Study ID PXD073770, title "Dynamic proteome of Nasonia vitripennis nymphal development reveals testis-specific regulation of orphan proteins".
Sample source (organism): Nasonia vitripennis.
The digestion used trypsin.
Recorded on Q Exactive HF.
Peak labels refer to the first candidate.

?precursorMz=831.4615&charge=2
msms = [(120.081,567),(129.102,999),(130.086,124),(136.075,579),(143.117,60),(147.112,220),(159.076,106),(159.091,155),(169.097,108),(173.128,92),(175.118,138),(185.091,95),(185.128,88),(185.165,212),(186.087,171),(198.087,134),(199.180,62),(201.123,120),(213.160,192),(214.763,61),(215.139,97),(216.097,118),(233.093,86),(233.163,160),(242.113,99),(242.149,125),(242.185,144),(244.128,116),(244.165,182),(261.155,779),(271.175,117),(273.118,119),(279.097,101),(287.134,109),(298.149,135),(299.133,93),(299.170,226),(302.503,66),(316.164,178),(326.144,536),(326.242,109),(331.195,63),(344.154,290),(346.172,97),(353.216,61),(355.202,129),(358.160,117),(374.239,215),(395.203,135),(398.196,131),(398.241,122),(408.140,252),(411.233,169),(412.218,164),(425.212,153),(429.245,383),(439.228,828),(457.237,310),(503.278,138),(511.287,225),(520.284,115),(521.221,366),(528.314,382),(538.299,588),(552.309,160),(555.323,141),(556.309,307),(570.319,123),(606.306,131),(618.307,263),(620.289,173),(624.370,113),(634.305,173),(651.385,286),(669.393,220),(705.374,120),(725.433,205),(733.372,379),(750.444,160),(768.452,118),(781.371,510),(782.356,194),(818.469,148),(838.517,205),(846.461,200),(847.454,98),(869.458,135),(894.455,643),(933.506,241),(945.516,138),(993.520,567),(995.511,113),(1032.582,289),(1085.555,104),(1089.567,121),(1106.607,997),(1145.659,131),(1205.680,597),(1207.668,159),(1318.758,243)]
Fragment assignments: 261.16 y2 +KN, 374.24 y3 +I, 503.28 y4 +E, 618.31 y5 +D, 781.37 y6 +Y, 894.46 y7 +L, 993.52 y8 +V, 1106.61 y9 +L, 1205.68 y10 +V, 1318.76 y11 +L, 159.08 b2 +GT, 216.10 b3 +G, 273.12 b4 +G, 344.15 b5 +A, 457.24 b6 +L, 556.31 b7 +V, 669.39 b8 +L, 768.45 b9 +V, 244.13 y2-NH3, 1089.57 y9-NH3, 198.09 b3-H2O, 326.14 b5-H2O, 439.23 b6-H2O, 538.30 b7-H2O, 651.39 b8-H2O, 750.44 b9-H2O, 429.25 a6, 528.31 a7, 185.13 internal AL, 185.17 internal LV-CO, 186.09 internal GGA, 213.16 internal LV, 242.15 internal GAL, 242.19 internal IK, 279.10 internal YD, 287.13 internal TGGA, 299.17 internal GGAL, 326.24 internal LVL, 358.16 internal DEI, 408.14 internal YDE, 521.22 internal LYDE, 136.08 immonium Y
First choice: GTGGALVLVLYDEIKN
Estimated confidence: 0.99
Theoretical neutral mass: 1660.9036 Da | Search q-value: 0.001 | Protein match: ADP/ATP translocase (100117058, A0A7M7LMK5) | Protein positions: 283-298 | Precursor neutral mass: 1660.908 Da | Cleavage: one end was not made by the enzyme | Stretches of unproven order: G1-T2, K15-N16